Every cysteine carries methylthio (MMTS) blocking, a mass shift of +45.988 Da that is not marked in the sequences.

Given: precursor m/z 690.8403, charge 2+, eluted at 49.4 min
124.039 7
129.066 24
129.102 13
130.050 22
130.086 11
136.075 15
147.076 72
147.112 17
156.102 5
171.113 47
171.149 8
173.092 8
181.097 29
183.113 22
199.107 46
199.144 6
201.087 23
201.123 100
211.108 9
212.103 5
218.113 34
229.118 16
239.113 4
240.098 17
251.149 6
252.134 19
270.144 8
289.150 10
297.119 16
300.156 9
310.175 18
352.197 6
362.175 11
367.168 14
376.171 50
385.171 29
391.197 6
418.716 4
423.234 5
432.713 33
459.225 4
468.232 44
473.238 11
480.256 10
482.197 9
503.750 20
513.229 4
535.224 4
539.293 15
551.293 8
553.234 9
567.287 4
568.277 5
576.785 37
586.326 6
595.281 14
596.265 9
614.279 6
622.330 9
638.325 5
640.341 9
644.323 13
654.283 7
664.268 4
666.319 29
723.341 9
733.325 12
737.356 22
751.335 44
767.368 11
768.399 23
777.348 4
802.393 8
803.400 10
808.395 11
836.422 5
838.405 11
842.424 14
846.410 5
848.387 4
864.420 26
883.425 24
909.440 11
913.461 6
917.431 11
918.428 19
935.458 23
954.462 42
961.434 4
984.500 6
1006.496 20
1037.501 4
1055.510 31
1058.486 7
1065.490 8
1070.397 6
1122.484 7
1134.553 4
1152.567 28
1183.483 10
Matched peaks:
- y1, 147.08
- y2, 218.11
- y3, 289.15
- y5, 539.29
- y6, 640.34
- y8, 768.40
- y9, 883.43
- y10, 954.46
- y11, 1055.51
- y12, 1152.57
- y12^2, 576.79
- b2, 229.12
- y1-18, 129.07
- y1-17, 130.05
- y2-17, 201.09
- y6-18, 622.33
- y11-18, 1037.50
- y12-18, 1134.55
- y12-17^2, 568.28
- b2-18, 211.11
- b10-18, 961.43
- a2, 201.12
- int(PTA-18), 252.13
- int(PTA), 270.14
- int(THI), 352.20
- int(PTAD), 385.17
- int(ATHI), 423.23
- int(PTADGA), 513.23
Best candidate: EVPTADGATHIAAQ 99%
PTMs: none; Molecular formula: C58H93N17O22; Mass error: -1.5 ppm; Matched intensity: 39%; Cleavages seen: 10 of 13; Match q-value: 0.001; Measured neutral mass: 1379.666 Da; Peptide ends: one end was not made by the enzyme; Order taken from the database: E1-V2, G7-A8, H10-I11

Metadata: Sample organism: Marchantia polymorpha. The proteins were cleaved with trypsin. The fragmentation method was HCD, and the measurements were made on Orbitrap Exploris 480.